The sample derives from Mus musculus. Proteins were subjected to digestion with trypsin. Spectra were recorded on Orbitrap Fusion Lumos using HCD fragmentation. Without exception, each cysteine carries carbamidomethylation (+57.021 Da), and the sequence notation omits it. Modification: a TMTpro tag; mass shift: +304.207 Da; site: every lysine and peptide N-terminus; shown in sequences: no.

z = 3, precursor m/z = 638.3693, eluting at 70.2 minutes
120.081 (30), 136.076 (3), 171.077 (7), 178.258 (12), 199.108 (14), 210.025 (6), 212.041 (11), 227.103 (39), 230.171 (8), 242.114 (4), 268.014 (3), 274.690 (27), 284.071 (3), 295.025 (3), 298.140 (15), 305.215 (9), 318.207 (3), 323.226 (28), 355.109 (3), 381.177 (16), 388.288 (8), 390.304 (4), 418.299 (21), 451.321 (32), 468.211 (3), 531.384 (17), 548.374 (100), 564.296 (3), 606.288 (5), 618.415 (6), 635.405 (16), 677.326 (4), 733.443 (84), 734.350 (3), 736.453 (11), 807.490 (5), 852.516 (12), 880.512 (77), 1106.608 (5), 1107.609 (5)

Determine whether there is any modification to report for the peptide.
The answer is no.

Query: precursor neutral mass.
1912.086 Da, where the mass equals 3 times (m/z − 1.00728).

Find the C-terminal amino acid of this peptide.
K (lysine).

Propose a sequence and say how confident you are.
LISDFPEATSPK
Confidence in the match: secure

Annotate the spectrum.
imm(F) 120.081, int(PE-CO) 199.108, int(PE) 227.103, y2++ 274.690, int(PEA) 298.140, tag ion 305.215, y3++ 318.207, a1 390.304, b1 418.299, y1 451.321, b2 531.384, y2 548.374, b3 618.415, y3 635.405, b4 733.443, y4 736.453, y5 807.490, a5 852.516, b5 880.512, b7 1106.608, b7 isotope 1107.609

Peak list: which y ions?
y1, y2, y3, y4 and y5.

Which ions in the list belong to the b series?
b1, b2, b3, b4, b5 and b7.